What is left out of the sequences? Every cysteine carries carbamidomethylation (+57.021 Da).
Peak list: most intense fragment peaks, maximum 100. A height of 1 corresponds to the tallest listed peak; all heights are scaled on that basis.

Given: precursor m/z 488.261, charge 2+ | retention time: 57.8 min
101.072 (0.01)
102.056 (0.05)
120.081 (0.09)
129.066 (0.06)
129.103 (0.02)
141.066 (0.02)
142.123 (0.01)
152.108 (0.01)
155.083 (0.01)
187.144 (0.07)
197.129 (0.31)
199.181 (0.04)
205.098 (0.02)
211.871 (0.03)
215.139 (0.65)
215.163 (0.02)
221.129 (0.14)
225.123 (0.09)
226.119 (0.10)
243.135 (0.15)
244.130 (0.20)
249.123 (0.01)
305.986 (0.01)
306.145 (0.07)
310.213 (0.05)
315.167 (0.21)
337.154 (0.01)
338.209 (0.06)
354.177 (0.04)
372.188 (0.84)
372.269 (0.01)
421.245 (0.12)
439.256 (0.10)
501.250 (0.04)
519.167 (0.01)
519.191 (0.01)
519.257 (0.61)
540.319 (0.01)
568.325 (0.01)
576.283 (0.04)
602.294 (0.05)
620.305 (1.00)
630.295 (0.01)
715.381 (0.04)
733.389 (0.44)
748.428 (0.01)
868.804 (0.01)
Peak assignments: 244.130 y2, 315.167 y3, 372.188 y4, 519.257 y5, 620.305 y6, 733.389 y7, 243.135 b2, 129.103 y1-H2O, 226.119 y2-H2O, 354.177 y4-H2O, 501.250 y5-H2O, 602.294 y6-H2O, 715.381 y7-H2O, 225.123 b2-H2O, 338.209 b3-H2O, 439.256 b4-H2O, 102.056 a1, 215.139 a2, 101.072 GA-CO internal, 129.066 GA internal, 205.098 FG internal, 221.129 TF-CO internal, 249.123 TF internal, 306.145 TFG internal, 120.081 immonium F
Top candidate: ELITFGAD(-h2o)K
Posterior probability: 90%
Molecular formula: C45H70N10O14
Monoisotopic mass: 974.5073 Da
Share of listed intensity explained: 86%
Organism: Clostridioides difficile

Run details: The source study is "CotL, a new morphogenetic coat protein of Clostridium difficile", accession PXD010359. Species sampled: Clostridioides difficile 630. Recorded for this sample: strain: 630; material: spores; extract: total spore proteins, urea 8 M. Proteins were digested with trypsin. Fragmentation was carried out by HCD, with Q Exactive HF as the instrument.